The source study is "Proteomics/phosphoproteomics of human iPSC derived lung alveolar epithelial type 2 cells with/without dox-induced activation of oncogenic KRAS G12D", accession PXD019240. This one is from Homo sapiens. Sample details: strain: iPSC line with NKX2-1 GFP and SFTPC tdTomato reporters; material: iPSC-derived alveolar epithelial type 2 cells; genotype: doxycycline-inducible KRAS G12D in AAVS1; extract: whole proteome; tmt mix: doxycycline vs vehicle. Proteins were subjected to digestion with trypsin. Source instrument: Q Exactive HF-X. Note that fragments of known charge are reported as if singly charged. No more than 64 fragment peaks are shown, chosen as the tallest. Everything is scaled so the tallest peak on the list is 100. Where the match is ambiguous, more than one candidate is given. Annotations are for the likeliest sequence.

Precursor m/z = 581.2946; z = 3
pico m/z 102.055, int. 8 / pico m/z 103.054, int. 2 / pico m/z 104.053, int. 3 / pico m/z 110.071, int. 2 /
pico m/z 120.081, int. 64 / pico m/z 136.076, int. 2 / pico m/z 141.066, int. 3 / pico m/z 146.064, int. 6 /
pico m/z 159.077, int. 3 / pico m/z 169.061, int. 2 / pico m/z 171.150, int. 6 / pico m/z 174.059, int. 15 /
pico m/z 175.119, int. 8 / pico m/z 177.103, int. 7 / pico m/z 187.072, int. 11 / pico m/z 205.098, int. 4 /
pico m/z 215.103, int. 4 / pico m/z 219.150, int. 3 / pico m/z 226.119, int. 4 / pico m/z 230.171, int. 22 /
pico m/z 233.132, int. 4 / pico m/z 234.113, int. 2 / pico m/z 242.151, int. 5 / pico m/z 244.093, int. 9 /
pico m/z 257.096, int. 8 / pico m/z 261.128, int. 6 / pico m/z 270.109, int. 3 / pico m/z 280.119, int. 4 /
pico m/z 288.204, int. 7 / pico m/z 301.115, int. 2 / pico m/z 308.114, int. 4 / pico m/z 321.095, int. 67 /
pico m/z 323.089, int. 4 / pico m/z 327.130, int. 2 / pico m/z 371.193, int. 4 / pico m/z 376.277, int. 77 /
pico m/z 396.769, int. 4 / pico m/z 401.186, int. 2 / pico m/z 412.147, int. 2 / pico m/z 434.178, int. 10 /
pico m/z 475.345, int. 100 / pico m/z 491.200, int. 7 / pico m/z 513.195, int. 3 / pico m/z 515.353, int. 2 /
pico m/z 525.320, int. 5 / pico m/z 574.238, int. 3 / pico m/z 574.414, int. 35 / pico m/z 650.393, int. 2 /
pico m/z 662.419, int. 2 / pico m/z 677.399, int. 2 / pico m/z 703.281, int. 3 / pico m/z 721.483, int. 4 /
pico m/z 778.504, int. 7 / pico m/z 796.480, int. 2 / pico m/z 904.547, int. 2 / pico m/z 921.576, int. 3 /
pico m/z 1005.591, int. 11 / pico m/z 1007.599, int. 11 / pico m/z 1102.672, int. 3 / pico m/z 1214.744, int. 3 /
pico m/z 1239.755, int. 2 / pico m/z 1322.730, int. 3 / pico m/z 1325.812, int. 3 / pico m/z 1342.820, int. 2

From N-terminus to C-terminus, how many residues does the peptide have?
The peptide has 14 residues.

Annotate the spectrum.
y(1) +K(tmt) 376.28 | y(2) +V 475.35 | y(3) +V 574.41 | y(4) +F 721.48 | y(5) +G 778.50 | b(1) +(ac)-M 174.06 | b(2) +M(ox) 321.10 | b(3) +L 434.18 | b(4) +G 491.20 | b(2)-CH4SO 257.10 | b(5)-H2O 574.24 | b(6)-H2O 703.28 | a(1) 146.06 | int GT-H2O 141.07 | int GT 159.08 | int EG-H2O 169.06 | int GF-CO 177.10 | int EG 187.07 | int GF 205.10 | int M(ox)L-CO 233.13 | int EGG 244.09 | int M(ox)L 261.13 | int GGEG 301.12 | immonium E 102.06 | immonium M 104.05 | immonium F 120.08 | cleaved tag 230.17

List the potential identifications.
(ac)-MM(ox)LGTEGGEGFVVK(tmt)
Est. probability: 0.98
Also possible: none

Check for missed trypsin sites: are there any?
Missed sites: 0.

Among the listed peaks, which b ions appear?
b1, b2, b3 and b4.

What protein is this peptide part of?
Heterogeneous nuclear ribonucleoprotein H (HNRNPH1, P31943), residues 1 to 14.

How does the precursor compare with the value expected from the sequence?
Theoretical m/z = 581.2949, thus error = -0.6 ppm.